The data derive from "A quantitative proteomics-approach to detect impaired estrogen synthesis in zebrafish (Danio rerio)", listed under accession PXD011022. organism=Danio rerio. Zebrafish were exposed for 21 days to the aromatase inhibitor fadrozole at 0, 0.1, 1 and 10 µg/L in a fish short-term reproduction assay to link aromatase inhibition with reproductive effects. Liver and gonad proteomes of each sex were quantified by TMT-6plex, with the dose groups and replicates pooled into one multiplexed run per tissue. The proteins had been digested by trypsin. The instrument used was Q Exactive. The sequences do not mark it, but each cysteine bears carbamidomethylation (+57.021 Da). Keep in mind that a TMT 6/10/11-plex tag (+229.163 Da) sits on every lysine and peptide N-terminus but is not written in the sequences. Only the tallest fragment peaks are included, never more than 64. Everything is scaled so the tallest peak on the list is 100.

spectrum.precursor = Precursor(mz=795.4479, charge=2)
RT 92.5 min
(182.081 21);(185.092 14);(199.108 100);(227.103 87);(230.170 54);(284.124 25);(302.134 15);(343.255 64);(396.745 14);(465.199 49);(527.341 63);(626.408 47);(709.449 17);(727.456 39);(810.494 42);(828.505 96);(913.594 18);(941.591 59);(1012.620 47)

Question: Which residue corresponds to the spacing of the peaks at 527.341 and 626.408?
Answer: The distance between the peaks is 99.067, which fits the residue mass of valine (V), 99.068.

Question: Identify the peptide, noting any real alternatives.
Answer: LPSVTTIAIPEGY
Match confidence: 0.99
Other possibilities: none in contention

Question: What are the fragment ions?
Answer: y1+ 182.081 | y4+ 465.199 | b1+ 343.255 | b3+ 527.341 | b4+ 626.408 | b5+ 727.456 | b6+ 828.505 | b7+ 941.591 | b8+ 1012.620 | b5-H2O+ 709.449 | b6-H2O+ 810.494 | a7+ 913.594 | internal-PS 185.092 | internal-PE-CO 199.108 | internal-PE 227.103 | internal-PEG 284.124 | tag ion 230.170

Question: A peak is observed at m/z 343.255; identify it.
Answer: The peak at m/z 343.255 is assigned to b1+, which represents the first residue (L), charge 1+.

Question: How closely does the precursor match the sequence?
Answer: -6.5 ppm, based on a calculated m/z of 795.4530.

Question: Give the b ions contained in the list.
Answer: b1, b3, b4, b5, b6, b7 and b8.

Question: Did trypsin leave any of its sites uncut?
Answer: Count: 0.